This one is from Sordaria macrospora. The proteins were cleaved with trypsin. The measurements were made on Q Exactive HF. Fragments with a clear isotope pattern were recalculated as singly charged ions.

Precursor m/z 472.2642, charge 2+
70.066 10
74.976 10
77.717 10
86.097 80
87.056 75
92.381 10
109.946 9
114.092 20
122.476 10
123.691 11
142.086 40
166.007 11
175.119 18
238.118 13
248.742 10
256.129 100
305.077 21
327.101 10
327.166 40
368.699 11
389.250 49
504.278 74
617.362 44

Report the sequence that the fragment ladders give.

From precursor m/z 472.2642 and charge 2+, the neutral mass comes to 942.514 Da.

Series: y; read from: C-terminus; start: water plus a proton (19.018):
y1 175.119: +156.101 = R
y3 389.250: +214.131 = maybe L/I + T; order not shown
y4 504.278: +115.028 = D
y5 617.362: +113.084 = L/I
Remaining mass between the last y ion and MH+: 326.16 = a gap that this step does not resolve

b ions: N-terminus first, starting mass one proton (1.007):
b1 142.086: +141.079 = L/I with the terminal +27.99
b2 256.129: +114.043 = N
b3 327.166: +71.037 = A

Partial sequence: (+27.99)-LNALD<214.131>R. Leu and Ile weigh the same, so both are written L.

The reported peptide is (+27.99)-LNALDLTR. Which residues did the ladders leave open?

214.131: LT, 214.132 by calculation
Total: 942.513 Da calculated, 942.514 Da from the precursor.

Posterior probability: 0.90
Explained peaks: 86.097 imm(L/I); 87.056 imm(N); 114.092 a1; 142.086 b1; 175.119 y1; 238.118 b2-H2O; 256.129 b2; 327.166 b3; 389.250 y3; 504.278 y4; 617.362 y5